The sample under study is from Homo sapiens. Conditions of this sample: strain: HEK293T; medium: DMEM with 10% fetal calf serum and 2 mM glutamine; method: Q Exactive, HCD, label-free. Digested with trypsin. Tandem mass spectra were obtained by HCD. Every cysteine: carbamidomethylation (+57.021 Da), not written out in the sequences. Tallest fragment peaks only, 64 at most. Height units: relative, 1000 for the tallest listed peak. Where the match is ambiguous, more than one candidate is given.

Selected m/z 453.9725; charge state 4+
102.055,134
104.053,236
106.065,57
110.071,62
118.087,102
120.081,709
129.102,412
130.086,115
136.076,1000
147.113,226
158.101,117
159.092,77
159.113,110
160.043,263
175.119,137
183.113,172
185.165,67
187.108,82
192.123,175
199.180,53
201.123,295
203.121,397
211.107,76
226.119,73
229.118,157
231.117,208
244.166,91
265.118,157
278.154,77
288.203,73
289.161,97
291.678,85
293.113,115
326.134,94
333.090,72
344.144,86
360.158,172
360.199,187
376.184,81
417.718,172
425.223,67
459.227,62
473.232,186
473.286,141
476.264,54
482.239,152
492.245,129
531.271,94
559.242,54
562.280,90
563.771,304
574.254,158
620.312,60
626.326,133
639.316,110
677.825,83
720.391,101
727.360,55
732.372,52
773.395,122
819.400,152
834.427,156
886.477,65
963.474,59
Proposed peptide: MVEVDIYESGKHFMK
Est. probability: 0.99
PTMs: none; Error: +1.2 ppm; Species: Homo sapiens; Observed mass: 1811.861 Da; Residues whose order the peaks leave open: M1-V2, S9-K11
Labelled peaks:
136.076 → immonium Y
120.081 → immonium F
129.102 → y1-H2O
203.121 → a2
563.771 → y9++
201.123 → VE-CO internal
104.053 → immonium M
147.113 → y1
231.117 → b2
473.232 → y8-H2O++
360.158 → b3
417.718 → y7++
574.254 → b5
265.118 → YE-CO internal
229.118 → VE internal
834.427 → y7
482.239 → y8++
102.055 → immonium E
293.113 → YE internal
130.086 → y1-NH3
326.134 → EVD-H2O internal
562.280 → y4
344.144 → EVD internal
677.825 → y11++
376.184 → y9+++
278.154 → y2
211.107 → VE-H2O internal
425.223 → y3
110.071 → immonium H
459.227 → b4
620.312 → y10++
963.474 → y8
727.360 → y12++